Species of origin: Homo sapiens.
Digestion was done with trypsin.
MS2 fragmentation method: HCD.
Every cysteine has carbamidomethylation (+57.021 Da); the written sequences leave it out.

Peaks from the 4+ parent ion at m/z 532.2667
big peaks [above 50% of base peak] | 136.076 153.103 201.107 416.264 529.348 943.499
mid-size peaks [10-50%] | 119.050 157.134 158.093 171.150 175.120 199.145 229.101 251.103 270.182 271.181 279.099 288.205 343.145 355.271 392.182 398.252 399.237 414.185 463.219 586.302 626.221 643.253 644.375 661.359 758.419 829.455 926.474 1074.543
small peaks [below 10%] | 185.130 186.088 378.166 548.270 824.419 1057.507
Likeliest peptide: VVALYDYMPMNANDLQLR
Conf.: confident, 99%
Formula: C94H148N24O28S2
Mass error: +1.9 ppm
Share of listed intensity explained: 89%
Backbone bonds with an ion: 14 of 17
Protein's organism: Homo sapiens
Peak assignments:
* 136.076 = imm Y
* 157.134 = int(AL-CO)
* 158.093 = y1-NH3
* 171.150 = a2
* 175.120 = y1
* 185.130 = int(AL)
* 186.088 = int(NA)
* 199.145 = b2
* 201.107 = int(MP-CO)
* 229.101 = int(MP)
* 251.103 = int(YD-CO)
* 270.182 = b3
* 271.181 = y2-NH3
* 279.099 = int(YD)
* 288.205 = y2
* 343.145 = int(PMN)
* 392.182 = int(LYD)
* 398.252 = y3-H2O
* 399.237 = y3-NH3
* 414.185 = int(PMNA)
* 416.264 = y3
* 463.219 = int(ALYD)
* 529.348 = y4
* 586.302 = y10²⁺
* 643.253 = int(PMNAND)
* 644.375 = y5
* 661.359 = b6
* 758.419 = y6
* 824.419 = b7
* 829.455 = y7
* 926.474 = y8-NH3
* 943.499 = y8
* 1057.507 = y9-NH3
* 1074.543 = y9